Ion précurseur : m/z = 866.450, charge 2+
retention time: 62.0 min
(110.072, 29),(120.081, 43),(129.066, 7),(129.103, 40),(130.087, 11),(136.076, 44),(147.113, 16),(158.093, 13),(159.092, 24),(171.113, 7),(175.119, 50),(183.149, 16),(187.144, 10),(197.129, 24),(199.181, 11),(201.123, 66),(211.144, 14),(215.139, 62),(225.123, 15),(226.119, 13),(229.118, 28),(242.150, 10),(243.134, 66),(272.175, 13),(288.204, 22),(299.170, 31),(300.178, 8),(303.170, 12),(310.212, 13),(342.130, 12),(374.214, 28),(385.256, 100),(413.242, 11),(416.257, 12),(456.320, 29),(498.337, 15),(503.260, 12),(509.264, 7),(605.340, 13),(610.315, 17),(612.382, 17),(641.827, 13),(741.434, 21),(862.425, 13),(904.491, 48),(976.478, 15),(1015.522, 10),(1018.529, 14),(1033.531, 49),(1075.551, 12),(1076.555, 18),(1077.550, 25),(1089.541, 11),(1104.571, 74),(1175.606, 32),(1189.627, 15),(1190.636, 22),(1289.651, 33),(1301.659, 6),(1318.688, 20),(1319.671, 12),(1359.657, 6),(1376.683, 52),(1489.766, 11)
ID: EIISNAAEYENIPIR (prob. 99%)
PTMs: none
Theoretical neutral mass: 1730.8839 Da
Bond coverage: 12 of 14
Precursor neutral mass: 1730.885 Da
Residues the ladder does not order: E1-I2, Y9-E10
Labelled peaks:
m/z 136.076: immonium Y
m/z 158.093: y1-NH3
m/z 175.119: y1
m/z 183.149: int IP-CO
m/z 201.123: int IS
m/z 211.144: int IP
m/z 215.139: a2
m/z 225.123: b2-H2O
m/z 243.134: b2
m/z 288.204: y2
m/z 385.256: y3
m/z 498.337: y4
m/z 610.315: b6-H2O
m/z 612.382: y5
m/z 904.491: y7
m/z 1015.522: y8-H2O
m/z 1033.531: y8
m/z 1104.571: y9
m/z 1175.606: y10
m/z 1289.651: y11
m/z 1359.657: y12-NH3
m/z 1376.683: y12
m/z 1489.766: y13

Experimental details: The sample was obtained from Homo sapiens. Fragment ions were generated by HCD.